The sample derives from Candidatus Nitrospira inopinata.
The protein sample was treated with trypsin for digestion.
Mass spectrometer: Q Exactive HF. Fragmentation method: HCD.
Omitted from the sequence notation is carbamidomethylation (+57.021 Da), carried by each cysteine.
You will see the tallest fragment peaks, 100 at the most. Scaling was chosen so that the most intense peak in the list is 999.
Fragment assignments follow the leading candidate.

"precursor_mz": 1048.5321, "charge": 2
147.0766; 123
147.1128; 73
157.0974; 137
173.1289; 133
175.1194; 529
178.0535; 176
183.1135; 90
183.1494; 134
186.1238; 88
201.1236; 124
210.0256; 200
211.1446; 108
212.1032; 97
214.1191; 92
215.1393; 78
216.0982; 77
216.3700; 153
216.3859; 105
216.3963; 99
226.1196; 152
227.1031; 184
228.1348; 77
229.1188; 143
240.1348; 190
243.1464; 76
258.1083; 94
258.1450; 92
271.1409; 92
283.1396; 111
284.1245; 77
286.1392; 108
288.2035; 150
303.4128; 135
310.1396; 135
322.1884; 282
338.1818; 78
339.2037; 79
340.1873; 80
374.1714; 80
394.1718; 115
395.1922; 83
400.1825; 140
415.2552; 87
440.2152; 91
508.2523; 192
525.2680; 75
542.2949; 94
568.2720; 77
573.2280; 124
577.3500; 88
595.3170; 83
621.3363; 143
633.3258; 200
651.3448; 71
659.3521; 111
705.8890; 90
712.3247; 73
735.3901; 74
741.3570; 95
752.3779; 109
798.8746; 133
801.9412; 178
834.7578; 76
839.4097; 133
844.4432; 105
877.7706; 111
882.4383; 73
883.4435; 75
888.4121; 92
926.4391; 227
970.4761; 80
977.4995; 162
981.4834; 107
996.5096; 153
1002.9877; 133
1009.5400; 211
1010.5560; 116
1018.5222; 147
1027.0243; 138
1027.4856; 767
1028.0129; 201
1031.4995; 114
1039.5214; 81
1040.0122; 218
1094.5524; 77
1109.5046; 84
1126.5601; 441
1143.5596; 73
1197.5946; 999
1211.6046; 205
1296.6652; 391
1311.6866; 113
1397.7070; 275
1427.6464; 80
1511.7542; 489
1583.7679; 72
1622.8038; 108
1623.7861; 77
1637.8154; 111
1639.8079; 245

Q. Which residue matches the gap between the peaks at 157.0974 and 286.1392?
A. Peak-to-peak difference 129.0418; matches glutamate (E), residue mass 129.0426.

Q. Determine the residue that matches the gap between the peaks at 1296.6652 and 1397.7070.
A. Subtraction gives 101.0418, which matches the residue mass of threonine (T) (101.0477).

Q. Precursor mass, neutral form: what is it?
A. A neutral mass of 2095.050 Da follows from (m/z − 1.00728) × 2.

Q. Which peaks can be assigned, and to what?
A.
y1 +R: 175.1194
y2 +F: 322.1884
y4 +GE: 508.2523
y5 +L: 621.3363
y6 +M: 752.3779
y7 +S: 839.4097
y8 +S: 926.4391
y9 +T: 1027.4856
y10 +V: 1126.5601
y11 +A: 1197.5946
y12 +V: 1296.6652
y13 +T: 1397.7070
y14 +N: 1511.7542
y15 +Q: 1639.8079
b2 +GV: 157.0974
b3 +E: 286.1392
b4-NH3: 440.2152
b5-NH3: 568.2720
b8-NH3: 882.4383
a3: 258.1450
precursor-H2O(2+): 1039.5214
precursor-NH3(2+): 1040.0122
int. TV-CO: 173.1289
int. TV-H2O: 183.1135
int. TV: 201.1236
int. NT: 216.0982
int. VE: 229.1188
b8-NH3 M+1: 883.4435

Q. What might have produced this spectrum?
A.
1) GVEK(+43.01)QNTVAVTSSMLGEFR (prob. 90%)